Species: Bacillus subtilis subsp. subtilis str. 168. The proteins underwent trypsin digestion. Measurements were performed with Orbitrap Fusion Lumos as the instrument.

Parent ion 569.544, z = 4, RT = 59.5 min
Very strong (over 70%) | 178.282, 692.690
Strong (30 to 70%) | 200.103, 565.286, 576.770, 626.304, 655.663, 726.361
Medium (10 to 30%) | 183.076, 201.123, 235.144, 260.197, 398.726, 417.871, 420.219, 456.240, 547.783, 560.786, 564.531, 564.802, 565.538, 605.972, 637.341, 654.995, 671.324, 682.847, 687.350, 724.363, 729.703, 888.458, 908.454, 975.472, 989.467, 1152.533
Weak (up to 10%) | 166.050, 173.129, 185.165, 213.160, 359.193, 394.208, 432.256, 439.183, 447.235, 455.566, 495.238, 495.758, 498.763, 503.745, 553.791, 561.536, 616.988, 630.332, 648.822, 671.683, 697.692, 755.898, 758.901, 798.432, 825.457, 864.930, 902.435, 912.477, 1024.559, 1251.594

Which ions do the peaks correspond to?
359.193 y3+, 394.208 y6++, 902.435 y7+, 989.467 y8+, 495.238 y8++, 1152.533 y9+, 576.770 y9++, 1251.594 y10+, 626.304 y10++, 417.871 y10+++, 682.847 y11++, 455.566 y11+++, 726.361 y12++, 908.454 y15++, 605.972 y15+++, 654.995 y16+++, 692.690 y17+++, 200.103 b2+, 456.240 b8++, 1024.559 b9+, 235.144 y4-H2O++, 183.076 b2-NH3+, 447.235 b8-H2O++, 565.286 precursor-NH3++++, 173.129 internal LS-CO, 185.165 internal IV-CO, 201.123 internal LS, 213.160 internal IV, 565.538 precursor-NH3++++ iso1

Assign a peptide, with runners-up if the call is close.
- AQLFHNLSIVYSDWNKPDK (almost certain, 99%)